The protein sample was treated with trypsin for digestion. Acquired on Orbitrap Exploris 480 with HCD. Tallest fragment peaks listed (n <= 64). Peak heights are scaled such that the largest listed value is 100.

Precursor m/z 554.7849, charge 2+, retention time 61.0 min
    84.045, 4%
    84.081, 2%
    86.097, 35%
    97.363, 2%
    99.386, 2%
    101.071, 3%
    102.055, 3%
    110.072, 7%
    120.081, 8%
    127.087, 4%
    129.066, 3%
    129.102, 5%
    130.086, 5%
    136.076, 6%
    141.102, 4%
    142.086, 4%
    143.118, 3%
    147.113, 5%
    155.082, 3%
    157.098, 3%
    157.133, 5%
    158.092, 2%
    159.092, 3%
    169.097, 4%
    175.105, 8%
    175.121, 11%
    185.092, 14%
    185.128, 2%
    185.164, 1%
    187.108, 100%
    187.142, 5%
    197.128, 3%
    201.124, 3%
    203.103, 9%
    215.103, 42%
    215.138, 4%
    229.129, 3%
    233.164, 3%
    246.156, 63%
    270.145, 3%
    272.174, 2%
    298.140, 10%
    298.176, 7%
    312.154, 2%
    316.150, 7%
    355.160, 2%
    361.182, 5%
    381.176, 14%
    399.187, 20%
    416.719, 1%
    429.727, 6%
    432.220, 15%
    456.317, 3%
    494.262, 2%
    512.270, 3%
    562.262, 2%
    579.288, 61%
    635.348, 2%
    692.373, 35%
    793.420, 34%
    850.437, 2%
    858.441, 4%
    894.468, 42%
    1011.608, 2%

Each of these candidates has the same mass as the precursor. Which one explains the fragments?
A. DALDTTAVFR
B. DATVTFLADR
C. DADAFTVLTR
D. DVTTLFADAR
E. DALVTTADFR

Candidate D.

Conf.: very strong
Assignments:
immonium L/I: 86.097
immonium F: 120.081
y1-NH3: 158.092
y1: 175.121
internal TT-H2O: 185.092
a2: 187.108
internal TL-CO: 187.142
internal TL-H2O: 197.128
internal VT: 201.124
internal TT: 203.103
b2: 215.103
internal TL: 215.138
y2-NH3: 229.129
y2: 246.156
b3-H2O: 298.140
b3: 316.150
y3: 361.182
b4-H2O: 399.187
y4: 432.220
b5-H2O: 512.270
y5-NH3: 562.262
y5: 579.288
y6: 692.373
y7: 793.420
y8: 894.468